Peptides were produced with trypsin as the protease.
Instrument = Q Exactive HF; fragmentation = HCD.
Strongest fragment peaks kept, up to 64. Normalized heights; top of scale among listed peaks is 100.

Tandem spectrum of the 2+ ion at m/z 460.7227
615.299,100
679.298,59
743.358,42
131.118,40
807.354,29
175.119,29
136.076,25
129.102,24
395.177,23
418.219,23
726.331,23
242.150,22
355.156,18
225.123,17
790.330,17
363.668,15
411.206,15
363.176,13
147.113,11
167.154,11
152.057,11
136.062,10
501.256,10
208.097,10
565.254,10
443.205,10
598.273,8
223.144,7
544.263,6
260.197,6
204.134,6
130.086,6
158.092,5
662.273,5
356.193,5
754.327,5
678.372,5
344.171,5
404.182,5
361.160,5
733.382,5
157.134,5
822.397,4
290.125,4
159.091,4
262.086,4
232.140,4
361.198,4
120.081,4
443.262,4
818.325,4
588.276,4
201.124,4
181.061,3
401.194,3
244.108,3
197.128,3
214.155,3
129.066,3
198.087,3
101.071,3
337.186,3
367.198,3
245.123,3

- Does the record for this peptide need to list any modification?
  Yes, it bears oxidation on M4.

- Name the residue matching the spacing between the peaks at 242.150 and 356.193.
  The observed gap, 114.043, agrees with the residue mass of asparagine (N), 114.043.

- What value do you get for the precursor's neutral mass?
  919.431 Da, found by subtracting 1.00728 from the m/z and multiplying the difference by 2.

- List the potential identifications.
  IQNM(+15.99)GWR [99%]

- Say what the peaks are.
  615.30: y5-CH4SO; 679.30: y5; 743.36: y6-CH4SO; 807.35: y6; 175.12: y1; 418.22: y3; 242.15: b2; 225.12: b2-NH3; 790.33: y6-NH3; 501.26: y4-CH4SO; 565.25: y4; 158.09: y1-NH3; 662.27: y5-NH3; 356.19: b3; 344.17: y2-NH3; 404.18: y6++; 159.09: W immonium; 361.20: y2; 401.19: y3-NH3; 214.16: a2; 101.07: Q immonium